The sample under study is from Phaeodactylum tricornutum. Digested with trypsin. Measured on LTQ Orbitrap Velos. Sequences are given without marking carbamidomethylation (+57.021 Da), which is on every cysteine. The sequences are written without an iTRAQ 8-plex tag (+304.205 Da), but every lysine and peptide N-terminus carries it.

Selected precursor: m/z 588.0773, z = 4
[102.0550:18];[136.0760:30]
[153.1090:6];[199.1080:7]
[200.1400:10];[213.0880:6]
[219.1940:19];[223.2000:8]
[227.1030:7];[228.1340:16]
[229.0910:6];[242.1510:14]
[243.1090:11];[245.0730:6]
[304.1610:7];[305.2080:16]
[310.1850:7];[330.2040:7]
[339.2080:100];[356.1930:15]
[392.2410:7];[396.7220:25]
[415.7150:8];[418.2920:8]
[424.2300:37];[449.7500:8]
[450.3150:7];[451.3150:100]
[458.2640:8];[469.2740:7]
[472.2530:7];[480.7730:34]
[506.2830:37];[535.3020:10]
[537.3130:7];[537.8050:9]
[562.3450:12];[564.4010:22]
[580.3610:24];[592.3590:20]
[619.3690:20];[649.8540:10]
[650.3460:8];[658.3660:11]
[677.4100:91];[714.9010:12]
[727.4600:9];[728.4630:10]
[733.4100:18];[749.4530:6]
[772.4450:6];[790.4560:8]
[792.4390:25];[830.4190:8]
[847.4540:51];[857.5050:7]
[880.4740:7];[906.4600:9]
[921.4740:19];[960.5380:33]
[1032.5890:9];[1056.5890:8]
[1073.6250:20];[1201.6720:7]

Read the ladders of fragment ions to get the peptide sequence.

The precursor m/z of 588.0773 at charge 4+ translates to a neutral mass of 2348.280 Da.

y ions read from the C-terminal end; the starting point is water plus a proton (19.018):
y1 451.3150: +432.2972 = K(+304.21)
y2 580.3610: +129.0460 = E
y3 677.4100: +97.0490 = P
y4 792.4390: +115.0290 = D
y5 921.4740: +129.0350 = E
From the final y ion to the whole peptide (MH+): 1427.81 = an unassigned stretch

b series | from N-terminus | start H+ (1.007):
b1 392.2410: +391.2337 = S with the terminal +304.21
b2 506.2830: +114.0420 = N
b3 619.3690: +113.0860 = L/I
b4 733.4100: +114.0410 = N
b5 847.4540: +114.0440 = N
b6 960.5380: +113.0840 = L/I
b7 1073.6250: +113.0870 = L/I
b8 1201.6720: +128.0470 = Q

Between the cleavages of b 1201.6720 and y 921.4740, by the precursor mass: 227.15 = a gap that could be A + R

Together the steps give SNLNNLLQ<227.15>EDPEK, with each open stretch written as its mass. Read L as L or I.

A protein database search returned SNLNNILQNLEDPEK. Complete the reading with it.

Gap 227.15 -> NL (227.127)
Whole peptide: calculated 2348.280 Da, measured 2348.280.

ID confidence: 99%
Peak identities: y1 451.32 | y3 2+ 339.21 | y3 677.41 | b5 847.45 | b2 506.28 | b6 960.54 | y4 2+ 396.72 | y4 792.44 | y2 580.36 | b7 1073.63 | b3 619.37 | y5 921.47 | immonium E 102.06 | b4 733.41 | int NL 228.13 | int LQN 356.19 | int LQ 242.15 | y2-H2O 562.35 | int QN 243.11 | int NL-CO 200.14 | b5-NH3 830.42 | b7-NH3 1056.59 | int PE 227.10 | y3-H2O 2+ 330.20 | int PE-CO 199.11 | int NILQ 469.27 | b8 1201.67 | b1 392.24 | int NN 229.09 | int DP 213.09